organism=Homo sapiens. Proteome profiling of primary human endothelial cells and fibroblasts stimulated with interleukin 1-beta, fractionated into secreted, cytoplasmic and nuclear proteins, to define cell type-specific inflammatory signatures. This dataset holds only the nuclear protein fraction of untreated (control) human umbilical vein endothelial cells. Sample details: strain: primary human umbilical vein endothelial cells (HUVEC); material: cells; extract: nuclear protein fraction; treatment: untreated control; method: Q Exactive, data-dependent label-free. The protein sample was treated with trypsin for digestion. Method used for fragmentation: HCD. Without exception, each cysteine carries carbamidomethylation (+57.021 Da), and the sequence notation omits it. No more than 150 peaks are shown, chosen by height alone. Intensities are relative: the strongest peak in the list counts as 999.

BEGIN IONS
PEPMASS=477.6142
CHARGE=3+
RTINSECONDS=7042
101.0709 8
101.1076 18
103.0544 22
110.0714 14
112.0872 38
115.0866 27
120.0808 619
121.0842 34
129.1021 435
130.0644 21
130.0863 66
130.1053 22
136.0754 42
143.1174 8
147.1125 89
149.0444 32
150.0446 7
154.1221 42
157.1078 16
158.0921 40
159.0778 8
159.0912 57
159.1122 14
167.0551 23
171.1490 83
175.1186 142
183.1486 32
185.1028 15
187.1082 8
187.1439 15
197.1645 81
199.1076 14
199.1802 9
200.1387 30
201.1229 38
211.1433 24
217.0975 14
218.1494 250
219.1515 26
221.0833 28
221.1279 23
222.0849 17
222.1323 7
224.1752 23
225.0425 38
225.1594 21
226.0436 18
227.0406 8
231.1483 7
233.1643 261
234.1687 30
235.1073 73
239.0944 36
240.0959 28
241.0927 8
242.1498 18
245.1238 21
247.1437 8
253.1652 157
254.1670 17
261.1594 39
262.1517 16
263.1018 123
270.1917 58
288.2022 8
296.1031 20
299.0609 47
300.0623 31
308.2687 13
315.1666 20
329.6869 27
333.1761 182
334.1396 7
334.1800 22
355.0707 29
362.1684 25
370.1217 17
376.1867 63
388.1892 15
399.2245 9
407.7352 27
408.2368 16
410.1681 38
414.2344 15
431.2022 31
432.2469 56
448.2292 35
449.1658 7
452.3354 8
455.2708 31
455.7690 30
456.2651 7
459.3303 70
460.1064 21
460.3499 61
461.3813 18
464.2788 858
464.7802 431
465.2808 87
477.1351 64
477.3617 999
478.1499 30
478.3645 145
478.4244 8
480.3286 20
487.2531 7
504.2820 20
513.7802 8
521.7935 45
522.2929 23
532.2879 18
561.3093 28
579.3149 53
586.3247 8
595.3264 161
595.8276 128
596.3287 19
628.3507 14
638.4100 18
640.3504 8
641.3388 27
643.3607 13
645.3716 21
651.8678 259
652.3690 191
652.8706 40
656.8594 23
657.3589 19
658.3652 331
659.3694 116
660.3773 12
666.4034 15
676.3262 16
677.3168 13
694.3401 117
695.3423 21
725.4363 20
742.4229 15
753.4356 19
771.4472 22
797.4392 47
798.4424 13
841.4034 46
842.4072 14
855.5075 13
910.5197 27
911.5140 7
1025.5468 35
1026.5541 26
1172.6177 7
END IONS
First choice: KLFDIRPIWSR
Confidence: very high
Next best: none found
Chemical formula: C68H107N19O15
Theoretical neutral mass: 1429.8194 Da
Precursor error: +1.0 ppm
Share of listed intensity explained: 53%
Bonds covered: 10 of 10
Source protein: General transcription factor 3C polypeptide 5 (GTF3C5, Q9Y5Q8)
Stretches of unproven order: none
Ions assigned: 175.12 (y1); 262.15 (y2); 448.23 (y3); 561.31 (y4); 658.37 (y5); 329.69 (y5 2+); 407.74 (y6 2+); 464.28 (y7 2+); 521.79 (y8 2+); 595.33 (y9 2+); 651.87 (y10 2+); 504.28 (b4); 157.11 (y1-H2O); 158.09 (y1-NH3); 245.12 (y2-NH3); 431.20 (y3-NH3); 640.35 (y5-H2O); 641.34 (y5-NH3); 797.44 (y6-NH3); 399.22 (y6-NH3 2+); 910.52 (y7-NH3); 455.27 (y7-H2O 2+); 1025.55 (y8-NH3); 1172.62 (y9-NH3); 586.32 (y9-H2O 2+); 643.36 (y10-NH3 2+); 224.18 (b2-H2O); 225.16 (b2-NH3); 487.25 (b4-NH3); 101.11 (a1); 183.15 (internal-PI-CO); 211.14 (internal-PI); 233.16 (internal-LF-CO); 235.11 (internal-FD-CO); 261.16 (internal-LF); 263.10 (internal-FD); 270.19 (internal-IR); 376.19 (internal-LFD); 480.33 (internal-IRPI); 532.29 (internal-FDIR); 112.09 (R-NH3 immonium); 120.08 (F immonium); 159.09 (W immonium); 121.08 (F immonium iso1); 234.17 (internal-LF-CO iso1); 408.24 (y6 2+ iso1); 455.77 (y7-H2O 2+ iso1); 464.78 (y7 2+ iso1); 465.28 (y7 2+ iso2); 522.29 (y8 2+ iso1); 595.83 (y9 2+ iso1); 596.33 (y9 2+ iso2); 652.37 (y10 2+ iso1); 652.87 (y10 2+ iso2); 659.37 (y5 iso1); 660.38 (y5 iso2); 798.44 (y6-NH3 iso1); 1026.55 (y8-NH3 iso1)